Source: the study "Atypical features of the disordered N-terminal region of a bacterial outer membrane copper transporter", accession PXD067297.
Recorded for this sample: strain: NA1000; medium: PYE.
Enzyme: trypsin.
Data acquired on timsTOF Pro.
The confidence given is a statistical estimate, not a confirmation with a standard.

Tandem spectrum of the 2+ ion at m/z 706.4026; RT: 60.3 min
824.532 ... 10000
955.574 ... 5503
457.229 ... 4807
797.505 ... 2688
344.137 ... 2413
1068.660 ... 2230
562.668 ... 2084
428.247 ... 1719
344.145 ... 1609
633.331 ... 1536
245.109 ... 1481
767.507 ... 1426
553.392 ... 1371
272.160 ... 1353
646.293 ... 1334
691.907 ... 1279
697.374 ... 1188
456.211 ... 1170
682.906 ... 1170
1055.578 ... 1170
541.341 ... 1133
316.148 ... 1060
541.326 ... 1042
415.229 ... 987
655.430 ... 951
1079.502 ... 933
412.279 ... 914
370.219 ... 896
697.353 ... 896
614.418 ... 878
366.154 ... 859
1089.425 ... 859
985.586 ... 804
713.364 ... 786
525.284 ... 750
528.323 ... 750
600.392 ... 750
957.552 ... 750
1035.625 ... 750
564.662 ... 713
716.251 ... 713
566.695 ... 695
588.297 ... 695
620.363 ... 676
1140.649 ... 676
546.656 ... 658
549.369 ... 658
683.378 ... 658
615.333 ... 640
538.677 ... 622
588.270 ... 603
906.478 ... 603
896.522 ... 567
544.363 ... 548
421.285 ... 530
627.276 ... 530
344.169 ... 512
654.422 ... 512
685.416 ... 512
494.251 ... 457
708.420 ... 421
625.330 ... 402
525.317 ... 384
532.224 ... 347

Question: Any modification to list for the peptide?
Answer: No, nothing to report.

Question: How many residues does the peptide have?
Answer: A total of 13 residues.

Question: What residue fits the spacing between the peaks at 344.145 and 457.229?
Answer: The observed gap, 113.084, agrees with the residue mass of leucine or isoleucine (L/I), 113.084.

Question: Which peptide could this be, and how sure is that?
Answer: DDILMGLLLRPVG
Assignment confidence: very strong, 99%
Competing matches: none

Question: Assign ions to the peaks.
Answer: 272.16 y3, 316.15 a3, 344.15 b3, 457.23 b4, 541.34 y5, 588.27 b5, 627.28 b6-H2O, 654.42 y6, 767.51 y7, 824.53 y8, 955.57 y9, 1068.66 y10, 1140.65 b10

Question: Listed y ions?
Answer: y3, y5, y6, y7, y8, y9 and y10.

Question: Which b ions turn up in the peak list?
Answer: b3, b4, b5 and b10.

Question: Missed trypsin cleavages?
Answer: No.

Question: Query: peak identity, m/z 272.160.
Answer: The identity of the m/z 272.160 peak is y3: the last 3 residues (PVG), charge 1+.